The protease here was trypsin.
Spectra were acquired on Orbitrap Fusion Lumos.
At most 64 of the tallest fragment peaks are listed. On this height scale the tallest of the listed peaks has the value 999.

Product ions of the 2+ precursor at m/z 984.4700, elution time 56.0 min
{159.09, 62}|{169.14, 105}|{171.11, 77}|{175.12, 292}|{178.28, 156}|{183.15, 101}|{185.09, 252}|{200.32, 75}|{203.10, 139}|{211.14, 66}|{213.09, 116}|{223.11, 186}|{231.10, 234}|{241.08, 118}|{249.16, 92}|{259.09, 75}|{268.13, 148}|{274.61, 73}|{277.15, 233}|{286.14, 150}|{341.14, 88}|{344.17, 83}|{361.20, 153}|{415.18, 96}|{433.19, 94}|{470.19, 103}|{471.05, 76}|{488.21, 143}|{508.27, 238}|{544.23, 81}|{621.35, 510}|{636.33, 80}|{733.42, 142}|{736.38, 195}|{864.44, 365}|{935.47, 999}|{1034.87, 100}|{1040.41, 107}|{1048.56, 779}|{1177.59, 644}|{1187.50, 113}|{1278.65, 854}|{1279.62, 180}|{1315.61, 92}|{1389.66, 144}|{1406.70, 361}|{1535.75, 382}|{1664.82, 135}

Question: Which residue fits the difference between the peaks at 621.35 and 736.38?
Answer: Gap: 115.03 | Match: aspartate (D) | Residue mass: 115.03

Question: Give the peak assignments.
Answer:
| m/z | ion |
|---|---|
| 159.09 | imm. W |
| 175.12 | y1 |
| 185.09 | b2-H2O |
| 203.10 | b2 |
| 213.09 | int. TQ(deam)-H2O |
| 231.10 | int. TQ(deam) |
| 259.09 | int. Q(deam)Q(deam) |
| 286.14 | b3-H2O |
| 344.17 | y2-NH3 |
| 361.20 | y2 |
| 415.18 | b4-H2O |
| 433.19 | b4 |
| 508.27 | y3 |
| 544.23 | b5-H2O |
| 621.35 | y4 |
| 736.38 | y5 |
| 864.44 | y6 |
| 935.47 | y7 |
| 1048.56 | y8 |
| 1177.59 | y9 |
| 1278.65 | y10 |
| 1389.66 | y11-NH3 |
| 1406.70 | y11 |
| 1535.75 | y12 |
| 1664.82 | y13 |

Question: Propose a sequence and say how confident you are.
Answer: TTTQ(deam)Q(deam)QTEIAQDIFWR
Assignment confidence: 99%

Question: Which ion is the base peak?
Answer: m/z 935.47: y7, the last 7 residues (AQDIFWR), charge 1+.

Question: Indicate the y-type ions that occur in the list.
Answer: y1, y2, y3, y4, y5, y6, y7, y8, y9, y10, y11, y12 and y13.